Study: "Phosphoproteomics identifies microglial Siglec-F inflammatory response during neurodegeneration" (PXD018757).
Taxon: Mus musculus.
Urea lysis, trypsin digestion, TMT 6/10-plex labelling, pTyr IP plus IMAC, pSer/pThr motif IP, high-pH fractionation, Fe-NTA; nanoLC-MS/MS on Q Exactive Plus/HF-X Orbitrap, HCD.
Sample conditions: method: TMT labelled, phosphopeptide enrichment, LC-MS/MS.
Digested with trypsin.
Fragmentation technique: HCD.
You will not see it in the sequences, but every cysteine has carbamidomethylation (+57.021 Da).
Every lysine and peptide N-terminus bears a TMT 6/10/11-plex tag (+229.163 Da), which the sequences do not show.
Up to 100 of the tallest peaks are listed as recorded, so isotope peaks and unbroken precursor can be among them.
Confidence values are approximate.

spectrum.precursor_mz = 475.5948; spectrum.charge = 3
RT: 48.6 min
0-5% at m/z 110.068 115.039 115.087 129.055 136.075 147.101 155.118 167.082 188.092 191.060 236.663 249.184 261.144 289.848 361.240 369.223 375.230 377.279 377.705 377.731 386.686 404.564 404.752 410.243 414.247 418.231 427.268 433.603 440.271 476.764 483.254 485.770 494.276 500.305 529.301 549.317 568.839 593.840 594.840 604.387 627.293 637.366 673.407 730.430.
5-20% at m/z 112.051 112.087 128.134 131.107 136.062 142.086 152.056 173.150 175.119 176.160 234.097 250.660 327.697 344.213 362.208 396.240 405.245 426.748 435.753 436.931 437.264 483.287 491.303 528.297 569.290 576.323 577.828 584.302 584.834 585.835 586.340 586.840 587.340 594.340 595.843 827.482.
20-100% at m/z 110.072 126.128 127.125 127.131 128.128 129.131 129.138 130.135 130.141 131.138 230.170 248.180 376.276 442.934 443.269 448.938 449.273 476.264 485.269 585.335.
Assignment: NRPGS[Phospho]LDK
Certainty: 0.99
Lower-ranked matches: none close
Elemental formula: C52[13C]8H104N15[15N]2O20P
Calculated mass: 1423.7590 Da
Backbone bonds with an ion: 6 of 7
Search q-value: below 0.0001
Observed mass: 1423.763 Da
Fragment ions:
  112.087 immonium R-NH3
  126.128 reporter ion
  127.125 reporter ion
  127.131 reporter ion
  128.128 reporter ion
  128.134 reporter ion
  129.131 reporter ion
  129.138 reporter ion
  130.135 reporter ion
  130.141 reporter ion
  131.138 reporter ion
  230.170 intact tag
  250.660 b2(2+)
  327.697 b4(2+)
  344.213 b1
  362.208 b5-H3PO4(2+)
  376.276 y1
  377.279 y1 iso1
  414.247 y6-H3PO4(2+)
  442.934 prec-H3PO4(3+)
  443.269 prec-H3PO4(3+) iso1
  483.287 b2-NH3
  491.303 y2
  604.387 y3
  637.366 b4-NH3
  673.407 y4-H3PO4
  730.430 y5-H3PO4
  827.482 y6-H3PO4